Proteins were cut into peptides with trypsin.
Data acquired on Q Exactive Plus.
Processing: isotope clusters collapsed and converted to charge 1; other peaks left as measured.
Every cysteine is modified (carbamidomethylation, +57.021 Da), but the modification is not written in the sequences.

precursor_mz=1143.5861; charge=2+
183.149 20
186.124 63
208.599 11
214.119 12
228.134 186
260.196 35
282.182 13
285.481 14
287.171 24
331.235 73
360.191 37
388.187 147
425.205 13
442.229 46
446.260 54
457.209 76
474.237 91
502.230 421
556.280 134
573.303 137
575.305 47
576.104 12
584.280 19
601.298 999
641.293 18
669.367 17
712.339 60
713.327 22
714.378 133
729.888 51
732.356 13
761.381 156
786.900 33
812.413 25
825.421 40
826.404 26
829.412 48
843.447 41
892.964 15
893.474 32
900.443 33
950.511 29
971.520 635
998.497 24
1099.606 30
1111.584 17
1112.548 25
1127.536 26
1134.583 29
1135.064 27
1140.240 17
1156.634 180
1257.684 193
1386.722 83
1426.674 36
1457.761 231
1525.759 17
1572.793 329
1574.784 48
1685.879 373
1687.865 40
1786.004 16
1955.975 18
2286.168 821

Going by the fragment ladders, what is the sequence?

Precursor at m/z 1143.5861 and 2+, hence neutral mass 2285.158 Da.

y series (read from the C-terminus; start 19.018, water plus a proton):
y2 260.196: +241.178 = possibly K + L/I (order not shown)
y3 331.235: +71.039 = A
y4 446.260: +115.025 = D
y5 575.305: +129.045 = E
y6 761.381: +186.076 = W
y8 971.520: +210.139 = possibly L/I + P (order not shown)
y9 1099.606: +128.086 = K
y10 1156.634: +57.028 = G
y11 1257.684: +101.050 = T
y12 1386.722: +129.038 = E
y13 1457.761: +71.039 = A
y14 1572.793: +115.032 = D
y15 1685.879: +113.086 = L/I
Last y -> MH+ (whole peptide): 600.29 = residues not identified by this step

b ladder, starting at 1.007 for a proton, read from the N-terminus:
b 388.187: +387.180 = residues not identified by this step
b 502.230: +114.043 = N
b 601.298: +99.068 = V
b 714.378: +113.080 = L/I
b 829.412: +115.034 = D
b 900.443: +71.031 = A

Reading, N- to C-terminus: [gap 387.180]NVLDAETGK[gap 210.139]WEDA[gap 241.178] (unresolved stretches are given as masses). Mass does not tell L from I, so L stands for either.

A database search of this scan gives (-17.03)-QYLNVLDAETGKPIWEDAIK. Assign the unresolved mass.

(-17.03)-QYL weighs 387.179, for the gap of 387.180.
PI weighs 210.137, for the gap of 210.139.
IK weighs 241.179, for the gap of 241.178.
Its calculated mass is 2285.158 Da, and the precursor gives 2285.158.

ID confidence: near certain
Peak annotations: int(GK) 186.124, int(NV) 214.119, int(LN) 228.134, y2 260.196, int(TGK) 287.171, y3 331.235, a3 360.191, b3 388.187, int(NVLD) 442.229, y4 446.260, a4 474.237, b4 502.230, a5 573.303, y5 575.305, b5-NH3 584.280, b5 601.298, int(PIWED) 641.293, b6 714.378, y6 761.381, y14++ 786.900, b7 829.412, y15++ 843.447, y16++ 892.964, b8 900.443, y8 971.520, y9 1099.606, precursor-H2O++ 1134.583, precursor-NH3++ 1135.064, y10 1156.634, y11 1257.684, y12 1386.722, y13 1457.761, y14 1572.793, y15 1685.879, precursor 2286.168